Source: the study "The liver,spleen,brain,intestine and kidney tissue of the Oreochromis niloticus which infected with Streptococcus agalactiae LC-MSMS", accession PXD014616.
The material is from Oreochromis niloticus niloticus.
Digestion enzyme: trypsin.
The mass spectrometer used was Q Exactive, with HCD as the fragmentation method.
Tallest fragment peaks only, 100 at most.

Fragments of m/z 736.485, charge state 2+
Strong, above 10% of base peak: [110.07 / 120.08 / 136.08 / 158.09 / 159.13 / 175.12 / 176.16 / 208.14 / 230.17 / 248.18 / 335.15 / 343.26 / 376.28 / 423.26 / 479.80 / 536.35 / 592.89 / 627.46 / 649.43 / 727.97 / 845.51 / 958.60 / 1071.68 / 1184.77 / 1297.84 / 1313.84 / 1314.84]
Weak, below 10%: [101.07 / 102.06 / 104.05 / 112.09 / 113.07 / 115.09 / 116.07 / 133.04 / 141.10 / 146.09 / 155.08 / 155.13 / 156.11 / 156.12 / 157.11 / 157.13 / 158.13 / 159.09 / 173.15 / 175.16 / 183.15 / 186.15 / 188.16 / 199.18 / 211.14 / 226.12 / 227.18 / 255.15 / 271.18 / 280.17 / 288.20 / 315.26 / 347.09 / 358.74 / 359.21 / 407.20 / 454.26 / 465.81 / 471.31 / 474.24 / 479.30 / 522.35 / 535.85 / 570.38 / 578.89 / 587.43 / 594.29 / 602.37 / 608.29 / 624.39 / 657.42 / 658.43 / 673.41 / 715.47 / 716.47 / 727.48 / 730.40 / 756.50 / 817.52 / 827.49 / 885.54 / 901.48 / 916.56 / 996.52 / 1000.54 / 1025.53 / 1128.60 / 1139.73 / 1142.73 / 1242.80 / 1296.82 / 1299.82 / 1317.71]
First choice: [TMT6plex]-K[TMT6plex]EEILIIR (confidence 0.98)
Mods: a TMT 6/10/11-plex tag on the N-terminus and a TMT 6/10/11-plex tag on K1
Formula: C62[13C]8H124N14[15N]2O17
Calculated monoisotopic mass: 1470.9539 Da
Matched intensity: 45%
Backbone bonds with an ion: 7 of 7
Organism: Oreochromis niloticus
Neutral mass: 1470.955 Da
Residues whose order the peaks leave open: none
Interpreted peaks: 102.06 is Imm-E | 112.09 is Imm-R-NH3 | 157.11 is y1-H2O | 158.09 is y1-NH3 | 175.12 is y1 | 230.17 is tag ion | 271.18 is y2-NH3 | 288.20 is y2 | 479.80 is b4²⁺ | 536.35 is b5²⁺ | 587.43 is b1 | 592.89 is b6²⁺ | 627.46 is y5 | 649.43 is b7²⁺ | 716.47 is b2 | 727.48 is p-H2O²⁺ | 727.97 is p-NH3²⁺ | 756.50 is y6 | 817.52 is a3 | 845.51 is b3 | 885.54 is y7 | 958.60 is b4 | 1071.68 is b5 | 1184.77 is b6